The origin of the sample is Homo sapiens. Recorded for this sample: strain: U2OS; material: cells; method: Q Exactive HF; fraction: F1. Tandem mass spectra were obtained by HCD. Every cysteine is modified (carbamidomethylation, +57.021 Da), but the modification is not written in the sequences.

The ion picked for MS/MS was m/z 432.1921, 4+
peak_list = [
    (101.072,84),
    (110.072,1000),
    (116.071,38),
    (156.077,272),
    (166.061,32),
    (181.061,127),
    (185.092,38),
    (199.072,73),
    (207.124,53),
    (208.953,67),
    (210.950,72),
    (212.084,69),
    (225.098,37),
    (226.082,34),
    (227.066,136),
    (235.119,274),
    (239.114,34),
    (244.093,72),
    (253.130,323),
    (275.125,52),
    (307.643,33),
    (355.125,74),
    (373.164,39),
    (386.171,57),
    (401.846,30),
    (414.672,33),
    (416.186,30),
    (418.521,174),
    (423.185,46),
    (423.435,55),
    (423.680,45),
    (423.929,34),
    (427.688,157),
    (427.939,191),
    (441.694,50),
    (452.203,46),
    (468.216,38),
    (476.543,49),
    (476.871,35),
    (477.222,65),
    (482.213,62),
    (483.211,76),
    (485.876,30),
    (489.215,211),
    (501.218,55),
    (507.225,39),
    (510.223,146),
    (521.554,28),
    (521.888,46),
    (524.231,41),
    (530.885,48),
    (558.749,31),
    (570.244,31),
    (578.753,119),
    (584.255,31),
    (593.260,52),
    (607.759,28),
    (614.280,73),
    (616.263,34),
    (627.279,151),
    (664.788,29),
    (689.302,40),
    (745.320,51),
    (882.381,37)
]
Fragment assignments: y(1) +H 156.077 | y(2) +P 253.130 | y(4) +SH 477.222 | y(4)++ 239.114 | y(5) +H 614.280 | y(5)++ 307.643 | y(6) +M 745.320 | y(6)++ 373.164 | y(7) +H 882.381 | y(7)++ 441.694 | y(8)++ +H 510.223 | y(9)++ +H 578.753 | y(9)+++ 386.171 | y(10)++ +P 627.279 | y(10)+++ 418.521 | y(11)+++ +T 452.203 | b(2) +QD 244.093 | b(13)+++ 524.231 | y(2)-H2O 235.119 | y(8)-H2O++ 501.218 | b(2)-H2O 226.082 | b(2)-NH3 227.066 | b(3)-NH3 355.125 | b(6)-H2O 689.302 | b(8)-H2O++ 482.213 | b(10)-H2O++ 616.263 | a(1) 101.072 | precursor-H2O++++ 427.688 | precursor-NH3++++ 427.939 | internal-HS 225.098 | internal-HH 275.125 | immonium H 110.072
Best match: QDQTPHHHMHSHPH
P(correct): 99%
Not ruled out: none close
Elemental formula: C72H100N28O21S | Precursor mass error: +3.1 ppm | Share of listed intensity explained: 71%